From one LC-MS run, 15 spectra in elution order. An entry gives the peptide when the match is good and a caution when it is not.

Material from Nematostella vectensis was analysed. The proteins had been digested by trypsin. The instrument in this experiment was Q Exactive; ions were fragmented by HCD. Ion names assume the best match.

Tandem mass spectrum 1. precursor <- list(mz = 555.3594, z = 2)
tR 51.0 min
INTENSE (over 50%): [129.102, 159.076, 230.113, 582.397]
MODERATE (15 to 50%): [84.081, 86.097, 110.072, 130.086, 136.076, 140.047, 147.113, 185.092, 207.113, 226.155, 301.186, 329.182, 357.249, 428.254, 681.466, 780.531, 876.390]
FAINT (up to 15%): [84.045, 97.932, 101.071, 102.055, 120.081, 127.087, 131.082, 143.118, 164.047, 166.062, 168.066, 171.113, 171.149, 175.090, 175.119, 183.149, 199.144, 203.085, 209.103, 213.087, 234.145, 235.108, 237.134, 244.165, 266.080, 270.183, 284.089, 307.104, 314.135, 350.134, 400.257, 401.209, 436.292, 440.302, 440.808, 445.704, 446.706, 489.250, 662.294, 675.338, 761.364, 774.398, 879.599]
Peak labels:
- 147.113: y1
- 357.249: y3
- 582.397: y5
- 681.466: y6
- 780.531: y7
- 879.599: y8
- 440.302: y8++
- 159.076: b2
- 230.113: b3
- 329.182: b4
- 428.254: b5
- 129.102: y1-H2O
- 130.086: y1-NH3
- 131.082: a2
- 301.186: a4
- 400.257: a5
- 143.118: int(AV-CO)
- 171.113: int(AV)
- 171.149: int(VV-CO)
- 199.144: int(VV)
- 226.155: int(PK)
- 270.183: int(AVV)
- 436.292: int(PKPI)
- 84.081: imm(K-NH3)
- 86.097: imm(L/I)
- 440.808: y8++ M+1
Peptide call: TGAVVVPKPIK isolated at M+1
Estimated probability: 0.99
Formula: C52H93N13O13 | Calculated monoisotopic mass: 1107.7016 Da | Cleavages seen: 7 of 10 | Protein: protein-ribulosamine 3-kinase (NEMVEDRAFT_v1g166358, A7S4K9) | Neutral mass: 1108.704 Da (M+1 peak) | Order not shown by the fragments: T1-G2, P7-K8, P9-I10

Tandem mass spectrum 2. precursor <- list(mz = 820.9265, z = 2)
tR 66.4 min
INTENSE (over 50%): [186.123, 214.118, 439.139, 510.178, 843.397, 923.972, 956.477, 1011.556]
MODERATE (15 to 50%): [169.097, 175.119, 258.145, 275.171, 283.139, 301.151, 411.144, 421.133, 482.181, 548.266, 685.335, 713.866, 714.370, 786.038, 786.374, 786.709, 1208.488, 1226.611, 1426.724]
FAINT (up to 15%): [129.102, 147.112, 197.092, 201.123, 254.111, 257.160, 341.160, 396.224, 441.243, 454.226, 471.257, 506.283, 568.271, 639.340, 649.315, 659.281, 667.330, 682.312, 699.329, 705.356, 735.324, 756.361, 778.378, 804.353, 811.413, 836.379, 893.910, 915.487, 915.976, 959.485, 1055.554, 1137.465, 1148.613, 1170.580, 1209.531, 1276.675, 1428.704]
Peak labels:
- 147.112: y1
- 275.171: y2
- 548.266: y5
- 756.361: y7
- 843.397: y8
- 956.477: y9
- 1055.554: y10
- 1226.611: y12
- 1426.724: y14
- 713.866: y14++
- 214.118: b2
- 301.151: b3
- 471.257: b5
- 129.102: y1-H2O
- 257.160: y2-H2O
- 258.145: y2-NH3
- 705.356: y14-NH3++
- 197.092: b2-NH3
- 283.139: b3-H2O
- 396.224: b4-H2O
- 454.226: b5-NH3
- 568.271: b6-NH3
- 186.123: a2
- 811.413: precursor-H2O++
- 201.123: int(SL)
- 714.370: y14++ M+1
Peptide call: NVSLGNVLSAHSADQK isolated at M+1
Estimated probability: 0.99
Formula: C68H114N22O25 | Calculated monoisotopic mass: 1638.8325 Da | Cleavages seen: 11 of 15 | Protein: Dipeptidyl peptidase 3 (dpp3, A7RZW4) | Neutral mass: 1639.838 Da (M+1 peak) | Order not shown by the fragments: N1-V2, A10-H11, S12-D14

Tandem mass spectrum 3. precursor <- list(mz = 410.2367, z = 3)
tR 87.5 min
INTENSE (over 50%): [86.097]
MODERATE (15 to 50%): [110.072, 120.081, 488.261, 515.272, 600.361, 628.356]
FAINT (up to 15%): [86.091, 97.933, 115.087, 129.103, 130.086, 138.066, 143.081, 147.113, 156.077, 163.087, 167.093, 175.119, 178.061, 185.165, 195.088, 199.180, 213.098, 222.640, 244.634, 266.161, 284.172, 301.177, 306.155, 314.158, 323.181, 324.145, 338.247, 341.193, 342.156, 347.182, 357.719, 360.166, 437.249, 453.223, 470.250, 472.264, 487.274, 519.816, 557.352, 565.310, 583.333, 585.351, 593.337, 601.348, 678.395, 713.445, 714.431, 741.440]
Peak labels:
- 147.113: y1
- 284.172: y2
- 341.193: y3
- 488.261: y4
- 244.634: y4++
- 601.348: y5
- 301.177: y5++
- 714.431: y6
- 357.719: y6++
- 519.816: y9++
- 347.182: b2
- 515.272: b4
- 628.356: b5
- 741.440: b6
- 129.103: y1-H2O
- 130.086: y1-NH3
- 266.161: y2-H2O
- 323.181: y3-H2O
- 470.250: y4-H2O
- 163.087: a1
- 487.274: a4
- 600.361: a5
- 713.445: a6
- 167.093: int(GH-CO)
- 195.088: int(GH)
- 342.156: int(FGH)
- 86.097: imm(L/I)
- 110.072: imm(H)
- 120.081: imm(F)
Peptide call: (+43.01)-FRPALIFGHK
Estimated probability: 0.90
Formula: C59H89N17O12 | Calculated monoisotopic mass: 1227.6877 Da | Cleavages seen: 8 of 9 | Neutral mass: 1227.688 Da | Order not shown by the fragments: P3-A4

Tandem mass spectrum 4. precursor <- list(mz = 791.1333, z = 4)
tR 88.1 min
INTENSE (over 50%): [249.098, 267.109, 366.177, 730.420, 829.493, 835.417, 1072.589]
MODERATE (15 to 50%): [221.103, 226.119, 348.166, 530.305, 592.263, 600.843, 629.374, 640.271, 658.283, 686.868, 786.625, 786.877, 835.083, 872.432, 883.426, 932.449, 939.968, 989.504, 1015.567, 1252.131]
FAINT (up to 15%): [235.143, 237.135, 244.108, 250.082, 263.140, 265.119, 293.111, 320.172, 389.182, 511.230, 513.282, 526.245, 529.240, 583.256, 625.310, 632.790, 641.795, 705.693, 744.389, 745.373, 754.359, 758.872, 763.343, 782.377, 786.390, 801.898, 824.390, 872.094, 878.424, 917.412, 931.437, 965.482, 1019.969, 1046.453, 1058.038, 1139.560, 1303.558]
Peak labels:
- 530.305: y4
- 629.374: y5
- 730.420: y6
- 829.493: y7
- 1015.567: y8
- 1072.589: y9
- 600.843: y10++
- 686.868: y12++
- 744.389: y13++
- 801.898: y14++
- 883.426: y15++
- 939.968: y16++
- 989.504: y17++
- 1058.038: y18++
- 705.693: y18+++
- 1139.560: y19++
- 1252.131: y21++
- 835.083: y21+++
- 932.449: y23+++
- 965.482: y24+++
- 267.109: b2
- 366.177: b3
- 529.240: b4
- 265.119: b4++
- 658.283: b5
- 1046.453: b8
- 592.263: b9++
- 641.795: b10++
- 513.282: y4-NH3
- 249.098: b2-H2O
- 348.166: b3-H2O
- 511.230: b4-H2O
- 640.271: b5-H2O
- 583.256: b9-H2O++
- 632.790: b10-H2O++
- 786.390: precursor-H2O++++
- 786.625: precursor-NH3++++
- 226.119: int(PQ)
- 235.143: int(VY-CO)
- 237.135: int(HV)
- 244.108: int(GW)
- 263.140: int(VY)
- 293.111: int(YE)
- 389.182: int(PQY)
- 526.245: int(PQYH)
- 625.310: int(PQYHV)
- 786.877: precursor-NH3++++ M+1
- 835.417: y21+++ M+1
Peptide call: EHVYEPQYHVIYDDGDKGWVTVNQLR isolated at M+1
Estimated probability: 0.99
Formula: C143H206N38O44 | Calculated monoisotopic mass: 3159.5050 Da | Cleavages seen: 19 of 25 | Protein: Tudor domain-containing protein (NEMVEDRAFT_v1g248415, A7T0X8) | Neutral mass: 3160.504 Da (M+1 peak) | Order not shown by the fragments: E1-H2, P6-Q7, G15-D16, N23-R26

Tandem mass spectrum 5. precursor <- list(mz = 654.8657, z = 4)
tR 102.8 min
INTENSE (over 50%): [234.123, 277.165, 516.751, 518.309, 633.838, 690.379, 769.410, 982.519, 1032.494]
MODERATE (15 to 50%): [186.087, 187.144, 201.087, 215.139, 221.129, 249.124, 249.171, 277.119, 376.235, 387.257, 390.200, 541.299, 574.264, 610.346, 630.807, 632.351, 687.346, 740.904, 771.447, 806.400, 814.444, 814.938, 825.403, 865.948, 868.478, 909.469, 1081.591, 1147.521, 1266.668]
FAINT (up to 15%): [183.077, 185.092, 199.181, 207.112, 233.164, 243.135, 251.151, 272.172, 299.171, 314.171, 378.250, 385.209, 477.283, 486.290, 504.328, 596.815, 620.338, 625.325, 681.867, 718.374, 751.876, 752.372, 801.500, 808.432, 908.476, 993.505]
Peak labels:
- 518.309: y4
- 632.351: y5
- 769.410: y6
- 385.209: y6++
- 868.478: y7
- 982.519: y8
- 1081.591: y9
- 541.299: y9++
- 1266.668: y11
- 633.838: y11++
- 690.379: y12++
- 740.904: y13++
- 814.444: y14++
- 908.476: y16++
- 277.165: b2
- 376.235: b3
- 504.328: b4
- 801.500: b7
- 596.815: y10-NH3++
- 625.325: y11-NH3++
- 681.867: y12-NH3++
- 486.290: b9-H2O++
- 610.346: b11-H2O++
- 249.171: a2
- 185.092: int(PS)
- 186.087: int(GQ)
- 187.144: int(TL-CO)
- 215.139: int(TL)
- 221.129: int(TF-CO)
- 249.124: int(TF)
- 299.171: int(LGQ)
- 814.938: y14++ M+1
Peptide call: (+26.02)-LHVKPSISTFTLGQVNVHNPFVR
Estimated probability: 0.65
Neutral mass: 2615.434 Da

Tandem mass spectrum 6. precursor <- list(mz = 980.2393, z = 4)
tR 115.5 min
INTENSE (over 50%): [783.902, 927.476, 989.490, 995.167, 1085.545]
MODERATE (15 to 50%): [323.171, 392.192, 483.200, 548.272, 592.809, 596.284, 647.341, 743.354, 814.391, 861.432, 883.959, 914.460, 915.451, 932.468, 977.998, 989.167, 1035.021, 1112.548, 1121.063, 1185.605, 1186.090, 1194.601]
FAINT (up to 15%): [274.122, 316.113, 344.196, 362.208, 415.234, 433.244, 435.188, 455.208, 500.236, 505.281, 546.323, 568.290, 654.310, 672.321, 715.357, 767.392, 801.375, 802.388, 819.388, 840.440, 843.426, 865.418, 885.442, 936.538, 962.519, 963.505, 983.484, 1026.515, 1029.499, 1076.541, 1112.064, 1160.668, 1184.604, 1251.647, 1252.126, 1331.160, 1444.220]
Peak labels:
- 1184.604: y10
- 592.809: y10++
- 783.902: y14++
- 840.440: y15++
- 883.959: y16++
- 927.476: y17++
- 977.998: y18++
- 1035.021: y19++
- 1085.545: y20++
- 1121.063: y21++
- 1194.601: y22++
- 1331.160: y24++
- 995.167: y27+++
- 362.208: b3
- 433.244: b4
- 546.323: b5
- 861.432: b8
- 932.468: b9
- 1026.515: y19-NH3++
- 1076.541: y20-H2O++
- 1112.064: y21-H2O++
- 1112.548: y21-NH3++
- 1185.605: y22-H2O++
- 1186.090: y22-NH3++
- 344.196: b3-H2O
- 415.234: b4-H2O
- 843.426: b8-H2O
- 914.460: b9-H2O
- 274.122: int(C(+57.02)I)
- 316.113: int(DEA)
- 323.171: int(PPQ)
- 483.200: int(PPQC(+57.02))
- 596.284: int(PPQC(+57.02)I)
- 743.354: int(PPQC(+57.02)IF)
Peptide call: LFTALDEAAPPQC(+57.02)IFATNTSSIPVADISSVTNRHDR isolated at M+3
Estimated probability: 0.85
Runners-up: LFTALDEAAPPQ(+0.98)C(+57.02)IFATNTSSIPVADISSVTNRHDR isolated at M+2 (0.05)
The 1 Da shift has two readings: isotope or deamidation.
Formula: C169H268N48O57S | Calculated monoisotopic mass: 3913.9269 Da | Cleavages seen: 16 of 35 | Protein: 3-hydroxyacyl-CoA dehydrogenase (NEMVEDRAFT_v1g200530, A7RQC1) | Neutral mass: 3916.928 Da (M+3 peak) | Order not shown by the fragments: L1-T3, D6-A8, P10-Q12, C13-I14, P23-D26, I27-R36

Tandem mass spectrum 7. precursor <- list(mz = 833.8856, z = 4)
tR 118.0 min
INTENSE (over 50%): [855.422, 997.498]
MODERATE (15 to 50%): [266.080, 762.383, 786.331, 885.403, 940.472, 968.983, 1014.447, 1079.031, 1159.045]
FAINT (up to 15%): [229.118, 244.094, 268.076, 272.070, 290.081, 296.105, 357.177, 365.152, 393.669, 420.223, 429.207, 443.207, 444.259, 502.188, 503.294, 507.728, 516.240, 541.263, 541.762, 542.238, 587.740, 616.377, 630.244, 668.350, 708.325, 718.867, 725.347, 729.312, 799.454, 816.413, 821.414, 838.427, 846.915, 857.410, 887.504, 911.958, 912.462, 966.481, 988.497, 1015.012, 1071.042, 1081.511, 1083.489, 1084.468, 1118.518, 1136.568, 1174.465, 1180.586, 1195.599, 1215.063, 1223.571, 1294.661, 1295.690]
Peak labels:
- 503.294: y5
- 616.377: y6
- 887.504: y8
- 444.259: y8++
- 668.350: y11++
- 718.867: y12++
- 762.383: y13++
- 855.422: y14++
- 911.958: y15++
- 940.472: y16++
- 968.983: y17++
- 997.498: y18++
- 1079.031: y19++
- 1159.045: y20++
- 1223.571: y21++
- 502.188: b4
- 630.244: b5
- 729.312: b6
- 786.331: b7
- 393.669: b7++
- 885.403: b8
- 443.207: b8++
- 1014.447: b9
- 507.728: b9++
- 1174.465: b10
- 587.740: b10++
- 846.915: y14-NH3++
- 988.497: y18-H2O++
- 1215.063: y21-NH3++
- 857.410: a8
- 229.118: int(VE)
- 272.070: int(EC(+57.02)-H2O)
- 290.081: int(EC(+57.02))
- 912.462: y15++ M+1
Peptide call: C(+57.02)GFHQVGVEC(+57.02)YGGGIWSTWFDRDLTVAGR isolated at M+2
Estimated probability: 0.99
Formula: C148H212N42O43S2 | Calculated monoisotopic mass: 3329.5135 Da | Cleavages seen: 18 of 28 | Protein: Aspartyl aminopeptidase (NEMVEDRAFT_v1g238321, A7RHL4) | Neutral mass: 3331.513 Da (M+2 peak) | Order not shown by the fragments: C1-H4, W19-D21, R22-D23, T25-R29

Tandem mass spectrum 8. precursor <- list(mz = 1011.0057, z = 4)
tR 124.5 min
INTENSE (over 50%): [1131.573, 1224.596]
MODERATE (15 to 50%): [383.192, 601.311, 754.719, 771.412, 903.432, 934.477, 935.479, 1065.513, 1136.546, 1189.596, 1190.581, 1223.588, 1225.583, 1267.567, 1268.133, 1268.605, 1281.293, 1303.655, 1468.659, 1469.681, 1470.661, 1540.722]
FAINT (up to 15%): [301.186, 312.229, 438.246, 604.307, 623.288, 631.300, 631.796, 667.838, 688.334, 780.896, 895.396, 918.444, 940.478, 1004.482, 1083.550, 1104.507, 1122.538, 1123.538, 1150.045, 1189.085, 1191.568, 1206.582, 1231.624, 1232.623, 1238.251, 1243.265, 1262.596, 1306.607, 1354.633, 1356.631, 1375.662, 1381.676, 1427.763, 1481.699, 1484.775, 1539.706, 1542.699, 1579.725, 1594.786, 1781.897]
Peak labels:
- 918.444: y7
- 1104.507: y9
- 1267.567: y10
- 1481.699: y12
- 1594.786: y13
- 940.478: y16++
- 1131.573: y20++
- 754.719: y20+++
- 1189.085: y21++
- 1224.596: y22++
- 1268.133: y23++
- 1303.655: y24++
- 1381.676: y26++
- 1243.265: y37+++
- 312.229: b3
- 667.838: b15++
- 1004.482: b11-H2O
- 1189.596: b13-NH3
- 383.192: int(DPGI)
Peptide call: VVIC(+57.02)GGGNGAHALAGVASADPGIDVSVLTLYADEADRWNK isolated at M+2
Estimated probability: 0.80
Runners-up: VVIC(+57.02)GGGN(+0.98)GAHALAGVASADPGIDVSVLTLYADEADRWNK isolated at M+1 (0.10)
The 1 Da shift has two readings: isotope or deamidation.
Protein: Opine dehydrogenase domain-containing protein (NEMVEDRAFT_v1g179381, A7RLH1) | Neutral mass: 4039.994 Da (M+2 peak)

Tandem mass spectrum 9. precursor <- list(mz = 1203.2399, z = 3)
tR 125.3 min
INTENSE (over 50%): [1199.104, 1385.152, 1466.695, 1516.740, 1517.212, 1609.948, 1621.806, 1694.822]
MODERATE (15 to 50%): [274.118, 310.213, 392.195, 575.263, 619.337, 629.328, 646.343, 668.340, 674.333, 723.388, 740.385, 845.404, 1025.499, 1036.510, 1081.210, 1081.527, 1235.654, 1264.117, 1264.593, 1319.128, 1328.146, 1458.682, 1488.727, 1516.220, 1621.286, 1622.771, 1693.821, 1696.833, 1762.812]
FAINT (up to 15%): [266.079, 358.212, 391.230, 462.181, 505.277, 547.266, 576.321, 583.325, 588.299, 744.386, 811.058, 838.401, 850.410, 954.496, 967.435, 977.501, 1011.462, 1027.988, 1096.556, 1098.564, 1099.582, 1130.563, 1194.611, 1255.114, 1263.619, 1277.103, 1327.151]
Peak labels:
- 392.195: y4
- 505.277: y5
- 576.321: y6
- 723.388: y7
- 838.401: y8
- 1235.654: y11
- 744.386: y13++
- 1036.510: y18++
- 1199.104: y21++
- 1263.619: y22++
- 1385.152: y24++
- 1466.695: y25++
- 1516.220: y26++
- 1621.286: y28++
- 1694.822: y29++
- 462.181: b4
- 575.263: b5
- 674.333: b6
- 1027.988: y18-NH3++
- 1255.114: y22-NH3++
- 1319.128: b22-H2O++
- 547.266: a5
- 310.213: int(PIV)
- 358.212: int(FPI)
- 588.299: int(PIVYD)
- 1264.117: y22++ M+1
Peptide call: GC(+57.02)FPIVYDQEPLDNVLEEHDQRLDFALGMGK isolated at M+2
Estimated probability: 0.99
Formula: C159H241N41O51S2 | Calculated monoisotopic mass: 3604.6967 Da | Cleavages seen: 16 of 30 | Protein: Pyruvate kinase (NEMVEDRAFT_v1g157664, A7RER9) | Neutral mass: 3606.698 Da (M+2 peak) | Order not shown by the fragments: G1-C2, D8-Q9, P11-D13, N14-E18, H19-D20, Q21-L23, G28-K31

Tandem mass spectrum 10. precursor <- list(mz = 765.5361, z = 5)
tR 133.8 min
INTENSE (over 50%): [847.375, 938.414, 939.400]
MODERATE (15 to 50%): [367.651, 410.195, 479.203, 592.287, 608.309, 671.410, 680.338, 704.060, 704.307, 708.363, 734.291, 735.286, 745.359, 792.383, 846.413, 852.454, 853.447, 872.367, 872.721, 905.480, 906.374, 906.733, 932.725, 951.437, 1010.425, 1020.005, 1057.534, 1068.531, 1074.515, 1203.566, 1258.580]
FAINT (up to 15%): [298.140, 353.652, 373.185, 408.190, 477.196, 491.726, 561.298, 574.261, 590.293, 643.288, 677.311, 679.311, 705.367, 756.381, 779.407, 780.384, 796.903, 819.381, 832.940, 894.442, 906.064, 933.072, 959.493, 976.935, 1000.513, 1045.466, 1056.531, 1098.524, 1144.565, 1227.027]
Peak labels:
- 408.190: y3
- 608.309: y5
- 745.359: y6
- 373.185: y6++
- 846.413: y7
- 959.493: y8
- 1074.515: y9
- 1203.566: y10
- 872.367: y21+++
- 906.064: y22+++
- 938.414: y23+++
- 574.261: b5
- 734.291: b6
- 367.651: b6++
- 847.375: b7
- 1010.425: b8
- 590.293: y5-H2O
- 1056.531: y9-H2O
- 677.311: b11-H2O++
- 819.381: a7
- 477.196: int(PTYD)
- 1057.534: y9-H2O M+1
Peptide call: SGDKWC(+57.02)IYPTYDFTHC(+57.02)LC(+57.02)DSIEDITHSLC(+57.02)TK isolated at M+1
Estimated probability: 0.90
Formula: C165H244N42O55S4 | Calculated monoisotopic mass: 3821.6470 Da | Cleavages seen: 13 of 30 | Protein: Probable glutamine--tRNA ligase (NEMVEDRAFT_v1g167786, A7S8N2) | Neutral mass: 3822.644 Da (M+1 peak) | Order not shown by the fragments: S1-W5, Y11-I21, S27-L28, C29-K31

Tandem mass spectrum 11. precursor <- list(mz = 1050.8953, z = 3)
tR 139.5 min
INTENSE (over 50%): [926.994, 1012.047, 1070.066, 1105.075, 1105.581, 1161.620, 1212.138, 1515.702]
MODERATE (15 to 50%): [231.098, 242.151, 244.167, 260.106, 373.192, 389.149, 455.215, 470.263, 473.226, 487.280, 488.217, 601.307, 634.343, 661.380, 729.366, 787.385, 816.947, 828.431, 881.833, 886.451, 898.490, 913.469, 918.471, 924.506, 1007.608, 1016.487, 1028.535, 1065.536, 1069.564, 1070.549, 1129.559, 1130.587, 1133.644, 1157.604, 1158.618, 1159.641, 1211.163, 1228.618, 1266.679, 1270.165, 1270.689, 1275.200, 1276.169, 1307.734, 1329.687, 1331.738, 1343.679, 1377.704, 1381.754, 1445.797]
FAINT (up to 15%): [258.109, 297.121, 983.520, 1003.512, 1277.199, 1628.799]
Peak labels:
- 924.506: y7
- 661.380: y10++
- 816.947: y13++
- 898.490: y14++
- 926.994: y15++
- 983.520: y16++
- 1012.047: y17++
- 1069.564: y18++
- 1105.075: y19++
- 1161.620: y20++
- 1211.163: y21++
- 1275.200: y22++
- 1331.738: y23++
- 1445.797: y25++
- 260.106: b2
- 389.149: b3
- 488.217: b4
- 601.307: b5
- 729.366: b6
- 828.431: b7
- 918.471: y15-NH3++
- 1266.679: y22-NH3++
- 242.151: int(LQ)
- 258.109: int(QE)
- 470.263: int(QEVL)
- 1070.066: y18++ M+1
- 1105.581: y19++ M+1
Peptide call: MQEVLQVLADGIGYPVDQIRPWPLQQR isolated at M+1
Estimated probability: 0.99
Formula: C142H225N39O40S | Calculated monoisotopic mass: 3148.6492 Da | Cleavages seen: 15 of 26 | Protein: Ubiquitin carboxyl-terminal hydrolase 7 (NEMVEDRAFT_v1g172482, A7SNG8) | Neutral mass: 3149.664 Da (M+1 peak) | Order not shown by the fragments: M1-Q2, P15-D17, Q18-R20, P21-R27

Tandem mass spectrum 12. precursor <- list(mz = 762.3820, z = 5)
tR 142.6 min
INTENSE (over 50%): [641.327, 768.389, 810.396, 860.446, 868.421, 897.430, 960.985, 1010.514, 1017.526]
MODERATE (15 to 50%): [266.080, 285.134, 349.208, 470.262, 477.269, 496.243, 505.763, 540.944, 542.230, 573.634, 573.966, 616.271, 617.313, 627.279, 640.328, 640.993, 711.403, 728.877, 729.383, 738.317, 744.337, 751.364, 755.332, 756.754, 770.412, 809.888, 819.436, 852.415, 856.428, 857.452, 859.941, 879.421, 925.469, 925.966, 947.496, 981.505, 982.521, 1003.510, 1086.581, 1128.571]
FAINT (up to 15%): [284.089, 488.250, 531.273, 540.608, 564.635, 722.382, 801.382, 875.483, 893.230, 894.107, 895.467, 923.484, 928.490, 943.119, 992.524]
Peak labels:
- 496.243: y4
- 627.279: y5
- 755.332: y6
- 868.421: y7
- 981.505: y8
- 1128.571: y9
- 879.421: y22+++
- 856.428: b7
- 1003.510: b8
- 809.888: b14++
- 738.317: y6-NH3
- 801.382: b14-NH3++
- 616.271: int(PAFQGD)
- 810.396: b14++ M+1
Peptide call: HTNIKDFFPAFQGDPHKLEDVQNFILQMFDSK isolated at M+1
Estimated probability: 0.85
Formula: C175H256N44O50S | Calculated monoisotopic mass: 3805.8563 Da | Cleavages seen: 10 of 31 | Protein: Uncharacterized protein (NEMVEDRAFT_v1g234118, A7RKI8) | Neutral mass: 3806.874 Da (M+1 peak) | Order not shown by the fragments: H1-F7, P9-A10, F11-D14, P15-N23, F29-K32

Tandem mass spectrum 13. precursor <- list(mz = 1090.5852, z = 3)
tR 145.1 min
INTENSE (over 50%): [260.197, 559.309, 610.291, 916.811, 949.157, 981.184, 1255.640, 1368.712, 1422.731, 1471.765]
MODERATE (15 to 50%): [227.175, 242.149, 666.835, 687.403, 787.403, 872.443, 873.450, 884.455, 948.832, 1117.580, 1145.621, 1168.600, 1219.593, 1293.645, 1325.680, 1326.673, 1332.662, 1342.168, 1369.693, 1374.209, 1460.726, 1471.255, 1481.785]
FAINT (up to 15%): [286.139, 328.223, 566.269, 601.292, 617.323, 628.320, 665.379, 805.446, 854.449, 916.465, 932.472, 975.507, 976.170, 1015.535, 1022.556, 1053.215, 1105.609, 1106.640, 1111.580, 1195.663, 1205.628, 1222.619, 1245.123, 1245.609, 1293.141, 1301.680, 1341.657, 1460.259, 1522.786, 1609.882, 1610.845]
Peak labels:
- 260.197: y2
- 559.309: y5
- 687.403: y6
- 1111.580: y9
- 1168.600: y10
- 1255.640: y11
- 628.320: y11++
- 1368.712: y12
- 1325.680: y26++
- 1374.209: y27++
- 1422.731: y28++
- 1471.255: y29++
- 227.175: b2
- 328.223: b3
- 1471.765: y29++ M+1
Peptide call: IITPPPPAGGGAVMSEALQILSGYNFKPSDLK isolated at M+1
Estimated probability: 0.90
Formula: C149H238N36O44S | Calculated monoisotopic mass: 3267.7213 Da | Cleavages seen: 12 of 31 | Protein: Gamma-glutamyltransferase (NEMVEDRAFT_v1g100407, A7S179) | Neutral mass: 3268.734 Da (M+1 peak) | Order not shown by the fragments: P7-I20, Y24-F26, P28-D30, L31-K32

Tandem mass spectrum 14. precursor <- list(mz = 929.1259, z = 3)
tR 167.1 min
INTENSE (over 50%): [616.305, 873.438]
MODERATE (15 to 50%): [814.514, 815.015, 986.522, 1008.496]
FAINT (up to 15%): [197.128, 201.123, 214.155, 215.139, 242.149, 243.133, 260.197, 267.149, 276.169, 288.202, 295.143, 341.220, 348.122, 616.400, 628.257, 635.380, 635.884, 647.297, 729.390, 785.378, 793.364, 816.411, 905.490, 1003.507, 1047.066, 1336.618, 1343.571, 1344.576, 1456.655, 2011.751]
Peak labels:
- 276.169: y2
- 616.305: y5
- 729.390: y6
- 816.411: y7
- 873.438: y8
- 986.522: y9
- 295.143: b2
- 1343.571: b12
- 1456.655: b13
- 267.149: a2
- 201.123: int(SL)
- 215.139: int(IE-CO)
- 243.133: int(IE)
- 1344.576: b12 M+1
Peptide call: FFEGSPPEMYSALIEVLGSLPENTR isolated at M+2
Estimated probability: 0.90
Formula: C126H191N29O40S | Calculated monoisotopic mass: 2782.3524 Da | Cleavages seen: 9 of 24 | Protein: hydroxyacylglutathione hydrolase (NEMVEDRAFT_v1g84777, A7RKI7) | Neutral mass: 2784.356 Da (M+2 peak) | Order not shown by the fragments: E3-A12, I14-V16, P21-N23, T24-R25

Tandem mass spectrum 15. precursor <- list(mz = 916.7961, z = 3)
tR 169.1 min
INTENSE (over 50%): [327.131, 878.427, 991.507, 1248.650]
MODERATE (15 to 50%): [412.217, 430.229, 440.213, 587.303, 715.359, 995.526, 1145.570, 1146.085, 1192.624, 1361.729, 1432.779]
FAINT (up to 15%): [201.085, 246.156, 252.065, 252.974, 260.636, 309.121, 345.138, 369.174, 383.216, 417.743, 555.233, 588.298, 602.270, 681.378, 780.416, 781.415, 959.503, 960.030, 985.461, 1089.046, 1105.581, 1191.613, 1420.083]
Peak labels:
- 246.156: y2
- 383.216: y3
- 587.303: y5
- 715.359: y6
- 878.427: y7
- 991.507: y8
- 1191.613: y10
- 1248.650: y11
- 1361.729: y12
- 681.378: y12++
- 1432.779: y13
- 959.503: y18++
- 1145.570: y21++
- 345.138: b4
- 327.131: b4-H2O
- 440.213: b5-H2O
- 555.233: b6-H2O
- 201.085: int(AE)
- 1192.624: y10 M+1
Peptide call: EGTGIDWATAEALALGSLLYQGFHAR isolated at M+1
Estimated probability: 0.99
Formula: C124H187N33O38 | Calculated monoisotopic mass: 2746.3715 Da | Cleavages seen: 13 of 25 | Protein: Transketolase-like pyrimidine-binding domain-containing protein (NEMVEDRAFT_v1g183837, A7RZQ9) | Neutral mass: 2747.366 Da (M+1 peak) | Order not shown by the fragments: E1-G4, D6-A8, T9-L13, S17-L18, G22-F23, A25-R26